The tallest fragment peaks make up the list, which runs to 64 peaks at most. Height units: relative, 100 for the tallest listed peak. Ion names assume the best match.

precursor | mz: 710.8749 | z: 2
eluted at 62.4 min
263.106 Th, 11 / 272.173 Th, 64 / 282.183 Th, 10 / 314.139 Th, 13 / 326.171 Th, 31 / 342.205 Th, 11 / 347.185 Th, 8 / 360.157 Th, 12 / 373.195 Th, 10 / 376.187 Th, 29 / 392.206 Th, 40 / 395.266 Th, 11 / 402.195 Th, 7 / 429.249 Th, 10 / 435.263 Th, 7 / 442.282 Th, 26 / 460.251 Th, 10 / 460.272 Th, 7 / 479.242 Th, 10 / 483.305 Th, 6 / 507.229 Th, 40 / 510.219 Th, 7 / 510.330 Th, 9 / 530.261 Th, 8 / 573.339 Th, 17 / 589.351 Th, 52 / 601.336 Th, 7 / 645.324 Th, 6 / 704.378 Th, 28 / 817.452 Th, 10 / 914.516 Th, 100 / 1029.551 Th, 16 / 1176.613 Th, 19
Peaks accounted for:
* 272.173 = y2
* 442.282 = y4
* 589.351 = y5
* 704.378 = y6
* 817.452 = y7
* 914.516 = y8
* 1029.551 = y9
* 1176.613 = y10
* 392.206 = b3
* 507.229 = b4
* 263.106 = int(FD)
* 326.171 = int(DPL)
* 360.157 = int(FDP)
* 376.187 = int(LFD)
* 530.261 = int(PLDFG)
Candidates, best first:
1. MLFDPLDFGIPR (99%)
Modified residues: none
Elemental formula: C67H101N15O17S
Monoisotopic mass: 1419.7221 Da
Precursor mass error: +9.3 ppm
Residues whose order the peaks leave open: M1-L2, G9-I10, P11-R12

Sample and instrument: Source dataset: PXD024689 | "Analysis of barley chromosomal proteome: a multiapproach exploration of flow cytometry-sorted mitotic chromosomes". The sample derives from Hordeum vulgare. Conditions of this sample: strain: Morex. For digestion, trypsin was used. The peptides were measured on maXis.